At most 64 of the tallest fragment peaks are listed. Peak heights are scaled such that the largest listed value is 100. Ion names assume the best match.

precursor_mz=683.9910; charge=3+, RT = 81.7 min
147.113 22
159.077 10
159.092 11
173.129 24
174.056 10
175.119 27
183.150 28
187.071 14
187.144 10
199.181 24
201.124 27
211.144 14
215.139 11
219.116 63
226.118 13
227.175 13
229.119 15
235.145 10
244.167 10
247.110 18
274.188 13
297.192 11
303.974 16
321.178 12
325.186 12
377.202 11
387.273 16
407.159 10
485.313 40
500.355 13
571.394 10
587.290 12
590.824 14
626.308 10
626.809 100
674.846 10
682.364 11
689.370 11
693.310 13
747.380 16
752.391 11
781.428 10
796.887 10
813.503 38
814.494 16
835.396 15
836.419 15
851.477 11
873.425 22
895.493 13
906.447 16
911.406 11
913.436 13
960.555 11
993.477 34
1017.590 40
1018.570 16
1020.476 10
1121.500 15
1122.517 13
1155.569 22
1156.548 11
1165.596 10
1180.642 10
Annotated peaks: 147.113 = y1 +K | 377.202 = y3 +TE | 835.396 = y7 | 906.447 = y8 +A | 993.477 = y9 +S
First choice: EEPSMEGLALSADTEITEK
Reliability: very likely
Mods: none
Elemental formula: C85H140N20O36S
Calculated mass: 2048.9460 Da
Intensity explained: 9%
Backbone bonds with an ion: 5 of 18
Protein match: A-kinase anchoring protein 12 (AKAP12, A0A3Q1MSB2)
Location: 1242-1260
Organism: Bos taurus

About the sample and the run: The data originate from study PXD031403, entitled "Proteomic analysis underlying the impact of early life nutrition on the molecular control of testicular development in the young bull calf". This sample is of Bos taurus origin. Sample conditions: material: testes parenchyma. Cleavage enzyme: trypsin. Instrument: Q Exactive (fragmentation by HCD).